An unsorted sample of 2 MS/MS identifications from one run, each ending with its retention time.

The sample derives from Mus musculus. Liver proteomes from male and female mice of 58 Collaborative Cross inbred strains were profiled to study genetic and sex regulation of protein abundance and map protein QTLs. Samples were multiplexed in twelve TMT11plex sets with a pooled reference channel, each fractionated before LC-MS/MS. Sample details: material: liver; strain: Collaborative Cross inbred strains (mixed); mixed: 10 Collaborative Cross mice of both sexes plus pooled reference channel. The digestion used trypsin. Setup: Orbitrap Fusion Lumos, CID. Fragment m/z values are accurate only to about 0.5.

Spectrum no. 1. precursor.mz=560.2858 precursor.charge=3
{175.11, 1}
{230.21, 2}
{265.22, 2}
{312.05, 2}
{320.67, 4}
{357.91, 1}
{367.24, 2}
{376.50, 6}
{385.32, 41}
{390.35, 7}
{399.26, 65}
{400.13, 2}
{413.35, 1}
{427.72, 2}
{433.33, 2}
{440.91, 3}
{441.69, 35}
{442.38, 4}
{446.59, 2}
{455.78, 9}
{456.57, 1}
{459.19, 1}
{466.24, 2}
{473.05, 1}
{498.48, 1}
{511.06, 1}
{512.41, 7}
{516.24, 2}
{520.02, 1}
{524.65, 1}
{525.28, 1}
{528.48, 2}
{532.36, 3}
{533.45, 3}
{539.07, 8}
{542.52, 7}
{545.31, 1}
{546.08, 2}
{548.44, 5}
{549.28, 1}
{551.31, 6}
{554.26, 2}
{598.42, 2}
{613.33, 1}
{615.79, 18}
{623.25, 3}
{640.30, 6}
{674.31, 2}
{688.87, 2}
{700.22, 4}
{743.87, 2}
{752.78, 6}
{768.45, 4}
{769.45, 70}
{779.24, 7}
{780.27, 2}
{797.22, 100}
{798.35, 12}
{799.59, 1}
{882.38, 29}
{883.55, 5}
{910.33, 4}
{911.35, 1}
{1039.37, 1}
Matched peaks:
466.24,y3
700.22,y5
797.22,y6
399.26,y6++
910.33,y7
455.78,y7++
512.41,b3
640.30,b4
769.45,b5
385.32,b5++
882.38,b6
441.69,b6++
752.78,b11++
779.24,y6-H2O
623.25,b4-NH3
598.42,b9-H2O++
780.27,y6-H2O 13C
798.35,y6 13C
883.55,b6 13C
911.35,y7 13C
Candidates:
* (+229.16)-PNAQELPSM(+15.99)YQR	firm
tR = 9.7 min

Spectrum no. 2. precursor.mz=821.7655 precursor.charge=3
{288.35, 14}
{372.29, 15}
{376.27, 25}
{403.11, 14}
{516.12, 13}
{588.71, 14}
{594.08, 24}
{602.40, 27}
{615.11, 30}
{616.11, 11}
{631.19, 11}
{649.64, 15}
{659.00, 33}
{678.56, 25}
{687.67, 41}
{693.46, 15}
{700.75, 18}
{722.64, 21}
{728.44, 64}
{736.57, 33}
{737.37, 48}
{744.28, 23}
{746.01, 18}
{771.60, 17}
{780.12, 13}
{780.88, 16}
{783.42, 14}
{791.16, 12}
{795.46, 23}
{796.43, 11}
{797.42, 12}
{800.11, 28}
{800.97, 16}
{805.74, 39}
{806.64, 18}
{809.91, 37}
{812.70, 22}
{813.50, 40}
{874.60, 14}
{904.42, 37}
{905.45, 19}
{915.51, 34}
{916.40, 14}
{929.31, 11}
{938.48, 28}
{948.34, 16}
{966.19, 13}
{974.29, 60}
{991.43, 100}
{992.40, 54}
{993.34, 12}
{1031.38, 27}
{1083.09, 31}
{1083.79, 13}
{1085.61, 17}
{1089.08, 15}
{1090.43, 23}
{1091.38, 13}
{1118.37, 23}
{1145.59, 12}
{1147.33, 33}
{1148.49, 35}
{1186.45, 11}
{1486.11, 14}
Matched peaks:
403.11,y3
516.12,y4
615.11,y5
744.28,y6
904.42,y7
991.43,y8
1090.43,y9
1147.33,y10
631.19,y11++
809.91,y12++
938.48,y14++
1118.37,y18++
602.40,b9++
659.00,b10++
687.67,b11++
737.37,b12++
780.88,b13++
974.29,b16++
1031.38,b17++
1186.45,b9-NH3
649.64,b10-H2O++ or y15+++
616.11,y5 13C
905.45,y7 13C
992.40,y8 13C
1091.38,y9 13C
Candidates:
* EVASMAQEK(+229.16)LGVSC(+57.02)EVIDLR	firm
tR = 64.5 min